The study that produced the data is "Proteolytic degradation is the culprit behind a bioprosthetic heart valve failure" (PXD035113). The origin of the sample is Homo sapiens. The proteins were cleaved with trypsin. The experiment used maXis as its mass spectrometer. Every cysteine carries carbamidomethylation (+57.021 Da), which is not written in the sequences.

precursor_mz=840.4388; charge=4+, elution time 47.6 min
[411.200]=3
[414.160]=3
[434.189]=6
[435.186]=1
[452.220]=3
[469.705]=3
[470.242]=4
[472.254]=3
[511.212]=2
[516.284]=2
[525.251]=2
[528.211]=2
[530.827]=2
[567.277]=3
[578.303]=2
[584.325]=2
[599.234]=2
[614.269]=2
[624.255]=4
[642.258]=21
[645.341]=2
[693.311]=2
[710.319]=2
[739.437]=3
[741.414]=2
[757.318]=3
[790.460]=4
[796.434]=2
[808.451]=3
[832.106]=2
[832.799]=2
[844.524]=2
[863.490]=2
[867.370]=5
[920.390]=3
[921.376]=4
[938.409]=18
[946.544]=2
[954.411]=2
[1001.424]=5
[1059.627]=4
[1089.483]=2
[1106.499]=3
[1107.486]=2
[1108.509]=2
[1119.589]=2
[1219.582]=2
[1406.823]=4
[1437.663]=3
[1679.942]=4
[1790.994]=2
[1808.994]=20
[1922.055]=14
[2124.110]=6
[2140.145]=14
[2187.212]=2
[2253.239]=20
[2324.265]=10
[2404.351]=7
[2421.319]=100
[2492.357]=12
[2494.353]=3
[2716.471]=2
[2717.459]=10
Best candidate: NPSDPMPQAPALW[Dioxidation]IETTAYALLHLLLHEGK
Conf.: good
Alternative assignments: none
Elemental formula: C153H236N38O45S
Error: +5.8 ppm
Backbone bonds with an ion: 16 of 29
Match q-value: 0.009
Measured neutral mass: 3357.726 Da
Order not fixed by the main ion series: N1-D4, P7-Q8, Y19-L21, H23-L26, H27-K30
Interpreted peaks:
470.242 y_4
946.544 y_8
1059.627 y_9 +L
1406.823 y_12 +YAL
739.437 y_13(2+) +A
1679.942 y_15 +TT
1808.994 y_16 +E
1922.055 y_17 +I
2140.145 y_18 +W[Dioxidation]
2253.239 y_19 +L
2324.265 y_20 +A
2421.319 y_21 +P
2492.357 y_22 +A
2717.459 y_24 +PQ
414.160 b_4
511.212 b_5 +P
642.258 b_6 +M
867.370 b_8 +PQ
938.409 b_9 +A
1106.499 b_11 +PA
1219.582 b_12 +L
1437.663 b_13 +W[Dioxidation]
452.220 y_4-H2O
1790.994 y_16-H2O
624.255 b_6-H2O
920.390 b_9-H2O
921.376 b_9-NH3
1089.483 b_11-NH3
516.284 int ALW[Dioxidation]I
525.251 int PMPQA
528.211 int PSDPM